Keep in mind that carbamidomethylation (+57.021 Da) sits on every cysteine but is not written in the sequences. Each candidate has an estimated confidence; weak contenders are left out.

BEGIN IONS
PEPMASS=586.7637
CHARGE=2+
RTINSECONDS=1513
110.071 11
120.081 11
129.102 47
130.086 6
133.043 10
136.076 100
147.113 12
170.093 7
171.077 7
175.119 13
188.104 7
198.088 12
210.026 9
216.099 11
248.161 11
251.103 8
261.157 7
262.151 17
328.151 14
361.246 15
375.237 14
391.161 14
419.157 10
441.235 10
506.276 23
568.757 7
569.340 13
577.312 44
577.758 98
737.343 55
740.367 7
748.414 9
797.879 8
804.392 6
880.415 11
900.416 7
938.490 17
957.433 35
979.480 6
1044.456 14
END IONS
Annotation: 175.119 y1 +R, 262.151 y2 +S, 375.237 y3 +I, 506.276 y4 +M, 577.312 y5 +A, 737.343 y6 +C, 900.416 y7 +Y, 957.433 y8 +G, 1044.456 y9 +S, 216.099 b2 +QS, 198.088 b2-H2O, 419.157 b4-NH3, 188.104 a2, 577.758 precursor-H2O 2+, 133.043 immonium C(cam), 136.076 immonium Y
Peptide call: QSGYCAMISR
Match confidence: 0.99
Calculated mass: 1171.5114 Da; Matched intensity: 63%; Bond coverage: 9 of 9; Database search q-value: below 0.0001; Protein: Complex I intermediate-associated protein 30, mitochondrial (Ndufaf1, Q9CWX2)

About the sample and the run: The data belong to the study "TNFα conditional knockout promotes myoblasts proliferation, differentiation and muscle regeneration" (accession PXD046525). The sample derives from Mus musculus. Recorded for this sample: material: primary myoblasts; genotype: floxed control (Tnf flox); time: 2 days differentiation; extract: nuclear protein fraction. Enzyme: trypsin. Acquisition details: instrument Orbitrap Exploris 480, fragmentation HCD.